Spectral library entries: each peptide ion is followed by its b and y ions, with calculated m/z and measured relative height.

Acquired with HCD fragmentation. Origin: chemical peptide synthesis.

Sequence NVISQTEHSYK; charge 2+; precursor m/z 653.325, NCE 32
[147.1128, 60] y1;
[214.1186, 999] b2;
[310.1761, 70] y2;
[327.2027, 220] b3;
[397.2082, 110] y3;
[414.2347, 30] b4;
[446.7116, 20] y7++;
[490.2276, 120] y8++;
[534.2671, 170] y4;
[546.7697, 260] y9++;
[596.3038, 40] y10++;
[663.3097, 60] y5;
[764.3574, 170] y6;
[892.4159, 110] y7;
[909.4424, 10] b8;
[979.4479, 799] y8;
[996.4745, 10] b9;
[1092.5320, 619] y9

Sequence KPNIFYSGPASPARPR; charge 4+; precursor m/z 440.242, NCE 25
[175.1190, 10] y1;
[226.1550, 20] b2;
[272.1717, 20] y2;
[284.4997, 330] y8+++;
[298.6850, 20] y5++;
[300.6788, 10] b5++;
[303.5069, 70] y9+++;
[332.5175, 30] y10+++;
[340.1979, 10] b3;
[342.2010, 60] y6++;
[377.7196, 140] y7++;
[386.8720, 10] y11+++;
[425.7265, 20] b7++;
[426.2459, 739] y8++;
[453.2820, 220] b4;
[454.7567, 639] y9++;
[498.2727, 999] y10++;
[538.2822, 10] b10++;
[579.8044, 300] y11++;
[596.3627, 30] y5;
[600.3504, 450] b5;
[653.3386, 10] y12++;
[683.3947, 10] y6;
[763.4138, 140] b6;
[850.4457, 30] b7;
[907.4672, 30] b8

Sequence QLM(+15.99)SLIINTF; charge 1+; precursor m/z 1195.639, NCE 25
[242.1499, 30] b2;
[381.1768, 20] y3;
[389.1853, 100] b3;
[476.2173, 90] b4;
[494.2609, 20] y4;
[589.3014, 569] b5;
[607.3450, 40] y5;
[702.3855, 999] b6;
[720.4291, 20] y6;
[807.4611, 20] y7;
[815.4695, 430] b7;
[929.5125, 130] b8;
[954.4965, 40] y8;
[1030.5602, 180] b9

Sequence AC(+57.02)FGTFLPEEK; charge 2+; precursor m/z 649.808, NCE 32
[147.1128, 30] y1;
[232.0750, 450] b2;
[276.1554, 160] y2;
[379.1435, 30] b3;
[405.1980, 30] y3;
[502.2508, 999] y4;
[615.3348, 140] y5;
[762.4033, 90] y6;
[863.4509, 60] y7;
[920.4724, 220] y8;
[1067.5408, 220] y9

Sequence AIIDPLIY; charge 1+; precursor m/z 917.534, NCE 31
[185.1284, 440] b2;
[295.1652, 360] y2;
[298.2125, 110] b3;
[413.2395, 310] b4;
[505.3021, 539] y4;
[510.2922, 759] b5;
[623.3763, 999] b6;
[736.4603, 290] b7

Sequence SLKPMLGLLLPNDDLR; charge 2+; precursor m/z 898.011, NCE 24
[175.1190, 40] y1;
[288.2030, 380] y2;
[329.2183, 90] b3;
[403.2299, 110] y3;
[426.2711, 20] b4;
[557.3116, 50] b5;
[670.3956, 260] b6;
[727.4171, 40] b7;
[729.3526, 629] y6;
[733.9054, 320] y13++;
[797.9529, 410] y14++;
[840.5012, 120] b8;
[842.4366, 340] y7;
[953.5853, 180] b9;
[955.5208, 230] y8;
[1066.6693, 280] b10;
[1068.6047, 90] y9;
[1125.6262, 400] y10;
[1238.7103, 100] y11;
[1466.8036, 999] y13;
[1507.8188, 110] b14

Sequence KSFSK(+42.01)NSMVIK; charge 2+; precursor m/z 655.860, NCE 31
[147.1128, 809] y1;
[216.1343, 139] b2;
[260.1969, 835] y2;
[359.2653, 215] y3;
[363.2027, 51] b3;
[411.2112, 228] b7++;
[450.2347, 38] b4;
[490.3058, 38] y4;
[526.2657, 51] b9++;
[548.2970, 51] y9++;
[577.3378, 164] y5;
[691.3807, 265] y6;
[734.3832, 51] b6;
[821.4152, 316] b7;
[861.4863, 228] y7;
[948.5182, 417] y8;
[952.4557, 645] b8;
[1051.5240, 999] b9;
[1095.5867, 506] y9;
[1164.6082, 455] b10;
[1182.6188, 898] y10

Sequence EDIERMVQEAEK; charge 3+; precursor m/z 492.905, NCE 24
[147.1128, 110] y1;
[245.0768, 80] b2;
[276.1554, 40] y2;
[302.6505, 50] y5++;
[322.1559, 10] b5++;
[347.1925, 160] y3;
[352.1847, 10] y6++;
[476.2351, 350] y4;
[495.7555, 529] y8++;
[560.2768, 999] y9++;
[604.2937, 809] y5;
[616.8188, 529] y10++;
[643.3046, 30] b5;
[674.3323, 300] y11++;
[834.4026, 40] y7

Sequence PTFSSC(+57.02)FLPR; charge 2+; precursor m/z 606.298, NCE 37
[175.1190, 110] y1;
[199.1077, 300] b2;
[272.1717, 320] y2;
[346.1761, 20] b3;
[346.6811, 10] y5++;
[385.2558, 90] y3;
[433.2082, 20] b4;
[532.3242, 140] y4;
[692.3549, 160] y5;
[779.3868, 350] y6;
[866.4189, 809] y7;
[1013.4873, 999] y8;
[1114.5350, 729] y9

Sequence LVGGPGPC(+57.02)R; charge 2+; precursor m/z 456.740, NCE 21
[213.1598, 330] b2;
[270.1812, 40] b3;
[293.6419, 80] y5++;
[322.1527, 20] y6++;
[327.2027, 70] b4;
[350.6634, 90] y7++;
[400.1976, 60] y8++;
[432.2024, 30] y3;
[489.2238, 20] y4;
[586.2766, 170] y5;
[643.2980, 60] y6;
[700.3195, 999] y7;
[799.3879, 50] y8

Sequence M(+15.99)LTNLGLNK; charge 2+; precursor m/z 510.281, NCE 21
[147.1128, 100] y1;
[261.1267, 869] b2;
[261.1557, 240] y2;
[362.1744, 140] b3;
[374.2398, 70] y3;
[380.2216, 30] y7++;
[431.2613, 420] y4;
[476.2173, 60] b4;
[544.3453, 120] y5;
[589.3014, 160] b5;
[646.3229, 30] b6;
[658.3882, 270] y6;
[759.4359, 999] y7;
[872.5200, 90] y8